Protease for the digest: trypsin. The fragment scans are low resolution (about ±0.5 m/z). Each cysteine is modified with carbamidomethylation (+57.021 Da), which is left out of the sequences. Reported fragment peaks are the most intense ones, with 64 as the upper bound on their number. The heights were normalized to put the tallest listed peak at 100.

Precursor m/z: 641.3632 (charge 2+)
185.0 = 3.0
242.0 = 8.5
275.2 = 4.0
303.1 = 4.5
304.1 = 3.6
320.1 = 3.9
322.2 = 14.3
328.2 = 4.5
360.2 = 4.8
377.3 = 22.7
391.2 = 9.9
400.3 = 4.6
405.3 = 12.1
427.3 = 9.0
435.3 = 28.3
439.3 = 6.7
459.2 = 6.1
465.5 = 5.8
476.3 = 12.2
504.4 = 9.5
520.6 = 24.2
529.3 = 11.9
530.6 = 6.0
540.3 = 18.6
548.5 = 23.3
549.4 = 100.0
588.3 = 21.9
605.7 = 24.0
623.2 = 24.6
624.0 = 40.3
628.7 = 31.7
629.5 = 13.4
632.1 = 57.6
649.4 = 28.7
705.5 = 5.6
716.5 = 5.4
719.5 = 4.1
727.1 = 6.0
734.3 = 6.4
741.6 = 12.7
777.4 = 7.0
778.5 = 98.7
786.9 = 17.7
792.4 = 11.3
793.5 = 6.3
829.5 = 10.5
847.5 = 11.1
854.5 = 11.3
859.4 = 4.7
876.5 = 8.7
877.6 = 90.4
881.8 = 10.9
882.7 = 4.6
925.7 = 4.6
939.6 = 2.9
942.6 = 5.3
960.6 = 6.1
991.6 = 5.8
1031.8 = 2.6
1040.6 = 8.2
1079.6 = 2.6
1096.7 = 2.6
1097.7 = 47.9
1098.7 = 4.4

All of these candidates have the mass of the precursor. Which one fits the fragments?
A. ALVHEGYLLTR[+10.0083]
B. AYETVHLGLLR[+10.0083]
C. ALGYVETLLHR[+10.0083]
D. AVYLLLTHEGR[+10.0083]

Answer: C (ALGYVETLLHR[+10.0083]).

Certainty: high, 99%
Annotated peaks: 322.2: y2 | 435.3: y3 | 548.5: y4 | 649.4: y5 | 778.5: y6 | 877.6: y7 | 439.3: y7^2 | 1040.6: y8 | 1097.7: y9 | 405.3: b4 | 504.4: b5 | 847.5: b8 | 960.6: b9 | 716.5: b7-H2O | 829.5: b8-H2O | 942.6: b9-H2O | 377.3: a4 | 476.3: a5 | 549.4: y9^2 or b10^2 | 632.1: prec-H2O^2 | 1098.7: y9 isotope